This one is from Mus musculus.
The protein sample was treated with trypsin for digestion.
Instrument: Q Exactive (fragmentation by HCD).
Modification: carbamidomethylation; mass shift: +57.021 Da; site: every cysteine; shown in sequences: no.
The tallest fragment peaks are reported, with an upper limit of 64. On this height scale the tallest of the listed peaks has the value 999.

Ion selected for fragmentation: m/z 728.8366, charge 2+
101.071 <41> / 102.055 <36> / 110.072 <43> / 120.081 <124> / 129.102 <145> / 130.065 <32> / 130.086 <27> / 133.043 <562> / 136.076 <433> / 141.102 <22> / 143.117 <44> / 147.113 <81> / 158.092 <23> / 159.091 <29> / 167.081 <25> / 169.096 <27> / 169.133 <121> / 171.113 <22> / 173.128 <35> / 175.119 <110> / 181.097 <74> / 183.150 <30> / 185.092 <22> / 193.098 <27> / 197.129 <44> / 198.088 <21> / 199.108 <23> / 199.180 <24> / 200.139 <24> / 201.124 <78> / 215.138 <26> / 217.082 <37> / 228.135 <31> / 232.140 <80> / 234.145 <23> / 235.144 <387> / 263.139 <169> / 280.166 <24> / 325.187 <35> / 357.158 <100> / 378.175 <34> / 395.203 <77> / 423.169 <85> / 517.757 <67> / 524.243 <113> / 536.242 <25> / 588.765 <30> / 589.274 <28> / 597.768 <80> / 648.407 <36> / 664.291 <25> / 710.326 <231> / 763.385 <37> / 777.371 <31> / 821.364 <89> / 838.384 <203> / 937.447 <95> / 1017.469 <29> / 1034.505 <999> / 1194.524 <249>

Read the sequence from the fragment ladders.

Precursor m/z 728.8366, charge 2+, neutral mass 1455.659 Da.

y series read C-terminus first; origin at water plus a proton (19.018):
y1 175.119: +156.101 = R
y2 232.140: +57.021 = G
y3 395.203: +163.063 = Y
y4 524.243: +129.040 = E
y5 710.326: +186.083 = W
y6 838.384: +128.058 = Q
y7 937.447: +99.063 = V
y8 1034.505: +97.058 = P
y9 1194.524: +160.019 = C(+57.02)
The gap from the last y ion to the whole peptide (MH+) is 262.14, which corresponds to a gap consistent with V + Y

b ladder (N-terminus first), start = proton (1.007):
b2 263.139: +262.132 = a gap consistent with V + Y
b3 423.169: +160.030 = C(+57.02)

Putting the steps together: [gap 262.132]CPVQWEYGR. This is not a full sequence.

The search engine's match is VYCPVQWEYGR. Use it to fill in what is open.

Gap 262.132 -> VY (262.132)
Total: 1455.661 Da calculated, 1455.659 Da from the precursor.

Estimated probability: 0.99
Labelled peaks: 101.07 is imm. Q; 102.06 is imm. E; 133.04 is imm. C(cam); 136.08 is imm. Y; 158.09 is y1-NH3; 159.09 is imm. W; 169.13 is int PV-CO; 175.12 is y1; 197.13 is int PV; 200.14 is int VQ-CO; 228.14 is int VQ; 232.14 is y2; 235.14 is a2; 263.14 is b2; 325.19 is int PVQ; 357.16 is int CPV; 378.18 is y3-NH3; 395.20 is y3; 423.17 is b3; 517.76 is y8++; 524.24 is y4; 588.77 is y9-H2O++; 597.77 is y9++; 710.33 is y5; 821.36 is y6-NH3; 838.38 is y6; 937.45 is y7; 1017.47 is y8-NH3; 1034.51 is y8; 1194.52 is y9